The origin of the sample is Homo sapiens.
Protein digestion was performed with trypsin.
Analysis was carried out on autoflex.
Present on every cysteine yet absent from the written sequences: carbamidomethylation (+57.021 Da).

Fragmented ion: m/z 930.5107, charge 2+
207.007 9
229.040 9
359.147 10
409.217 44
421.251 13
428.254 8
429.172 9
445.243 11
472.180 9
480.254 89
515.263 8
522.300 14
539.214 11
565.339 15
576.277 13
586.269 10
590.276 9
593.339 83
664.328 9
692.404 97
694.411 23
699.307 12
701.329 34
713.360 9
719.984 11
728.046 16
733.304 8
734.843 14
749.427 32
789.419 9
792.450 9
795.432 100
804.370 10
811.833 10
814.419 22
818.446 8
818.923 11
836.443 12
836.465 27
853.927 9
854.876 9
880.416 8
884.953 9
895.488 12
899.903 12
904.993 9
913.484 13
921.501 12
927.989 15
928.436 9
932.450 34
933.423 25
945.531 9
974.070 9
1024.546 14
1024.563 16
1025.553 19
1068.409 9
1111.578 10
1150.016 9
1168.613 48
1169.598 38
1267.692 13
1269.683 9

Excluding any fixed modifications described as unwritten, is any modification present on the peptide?
The answer is no.

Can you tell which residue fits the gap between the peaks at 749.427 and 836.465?
Measured gap 87.038 versus residue mass 87.032: a match to serine (S).

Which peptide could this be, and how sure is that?
ASLHALVGSPIIWGGEPR
Estimated confidence: 99%

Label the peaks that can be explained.
b4 = 409.22, b5 = 480.25, y5 = 515.26, b6 = 593.34, b7 = 692.40, y6 = 701.33, b8 = 749.43, y7 = 814.42, b9-H2O = 818.45, b9 = 836.47, parent-H2O 2+ = 921.50, y9 = 1024.56, y10 = 1111.58, y11 = 1168.61, y12 = 1267.69

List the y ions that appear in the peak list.
y5, y6, y7, y9, y10, y11 and y12.

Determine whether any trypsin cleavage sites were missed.
None present.